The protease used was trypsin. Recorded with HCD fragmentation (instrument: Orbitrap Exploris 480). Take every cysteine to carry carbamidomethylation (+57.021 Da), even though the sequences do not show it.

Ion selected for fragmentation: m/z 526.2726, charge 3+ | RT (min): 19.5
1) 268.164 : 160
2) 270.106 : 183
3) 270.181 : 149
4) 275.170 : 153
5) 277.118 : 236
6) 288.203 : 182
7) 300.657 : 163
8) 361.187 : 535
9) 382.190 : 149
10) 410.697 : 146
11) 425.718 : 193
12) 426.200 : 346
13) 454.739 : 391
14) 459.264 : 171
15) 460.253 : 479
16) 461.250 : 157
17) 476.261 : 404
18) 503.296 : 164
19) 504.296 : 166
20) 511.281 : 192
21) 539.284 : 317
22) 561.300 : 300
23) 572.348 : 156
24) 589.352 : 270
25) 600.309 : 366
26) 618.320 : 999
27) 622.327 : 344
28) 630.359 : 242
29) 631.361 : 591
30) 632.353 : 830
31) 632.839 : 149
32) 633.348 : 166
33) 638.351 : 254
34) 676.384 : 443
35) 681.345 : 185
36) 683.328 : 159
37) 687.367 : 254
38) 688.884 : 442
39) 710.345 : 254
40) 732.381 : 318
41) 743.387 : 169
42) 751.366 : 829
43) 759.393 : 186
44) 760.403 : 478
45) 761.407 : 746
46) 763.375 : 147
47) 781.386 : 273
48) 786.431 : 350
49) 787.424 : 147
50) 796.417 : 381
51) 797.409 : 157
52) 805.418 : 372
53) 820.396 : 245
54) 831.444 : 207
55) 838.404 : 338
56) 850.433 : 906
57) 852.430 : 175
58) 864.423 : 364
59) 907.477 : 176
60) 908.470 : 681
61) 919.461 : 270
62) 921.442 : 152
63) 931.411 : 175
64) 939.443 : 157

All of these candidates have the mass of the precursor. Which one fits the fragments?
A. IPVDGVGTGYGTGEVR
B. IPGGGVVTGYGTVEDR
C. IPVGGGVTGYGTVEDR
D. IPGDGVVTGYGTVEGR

Select D (IPGDGVVTGYGTVEGR).

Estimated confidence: very strong
Matched peaks: y6 = 618.320, y3 = 361.187, y4 = 460.253, b9 = 796.417, y6-H2O = 600.309, int(PGDGV) = 426.200, y8 = 838.404, b6 = 539.284, y5 = 561.300, y7 = 781.386, b7 = 638.351, y8-H2O = 820.396, y6-H2O^2 = 300.657, b3 = 268.164, y9 = 939.443, y9-H2O = 921.442, y7-H2O^2 = 382.190, y7-H2O = 763.375, y8-H2O^2 = 410.697